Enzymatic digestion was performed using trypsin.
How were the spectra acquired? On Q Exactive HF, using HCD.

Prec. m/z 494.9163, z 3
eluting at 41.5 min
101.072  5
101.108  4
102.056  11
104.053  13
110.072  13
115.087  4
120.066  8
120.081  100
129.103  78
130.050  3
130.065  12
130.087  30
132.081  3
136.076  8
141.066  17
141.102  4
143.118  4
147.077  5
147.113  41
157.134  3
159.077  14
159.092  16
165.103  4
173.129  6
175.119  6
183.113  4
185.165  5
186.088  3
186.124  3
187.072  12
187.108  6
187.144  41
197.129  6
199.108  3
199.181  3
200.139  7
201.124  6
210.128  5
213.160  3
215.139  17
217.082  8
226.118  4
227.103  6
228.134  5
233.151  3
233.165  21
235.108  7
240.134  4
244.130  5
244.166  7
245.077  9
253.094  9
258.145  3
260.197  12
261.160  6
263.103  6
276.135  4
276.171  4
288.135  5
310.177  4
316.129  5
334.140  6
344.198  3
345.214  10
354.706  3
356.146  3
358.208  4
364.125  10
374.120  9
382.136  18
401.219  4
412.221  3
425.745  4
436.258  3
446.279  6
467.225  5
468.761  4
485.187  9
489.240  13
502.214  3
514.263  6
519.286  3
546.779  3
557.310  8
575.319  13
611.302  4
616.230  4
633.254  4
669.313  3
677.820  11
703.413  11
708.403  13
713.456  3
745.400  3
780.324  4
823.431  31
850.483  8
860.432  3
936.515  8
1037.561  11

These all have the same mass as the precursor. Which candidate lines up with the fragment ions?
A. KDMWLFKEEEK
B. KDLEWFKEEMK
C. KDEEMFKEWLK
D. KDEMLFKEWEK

Option C, KDEEMFKEWLK. Matched fragment ions of the b and y series: 3 for A, 3 for B, 12 for C and 3 for D.

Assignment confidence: near certain
What each peak is: 147.11 is y1, 260.20 is y2, 446.28 is y3, 575.32 is y4, 703.41 is y5, 850.48 is y6, 425.75 is y6++, 677.82 is y10++, 244.13 is b2, 502.21 is b4, 633.25 is b5, 780.32 is b6, 129.10 is y1-H2O, 130.09 is y1-NH3, 557.31 is y4-H2O, 546.78 is y8-H2O++, 611.30 is y9-H2O++, 669.31 is y10-NH3++, 226.12 is b2-H2O, 227.10 is b2-NH3, 356.15 is b3-NH3, 485.19 is b4-NH3, 616.23 is b5-NH3, 101.11 is a1, 489.24 is precursor-NH3+++, 374.12 is internal DEE, 102.06 is imm E, 104.05 is imm M, 120.08 is imm F, 159.09 is imm W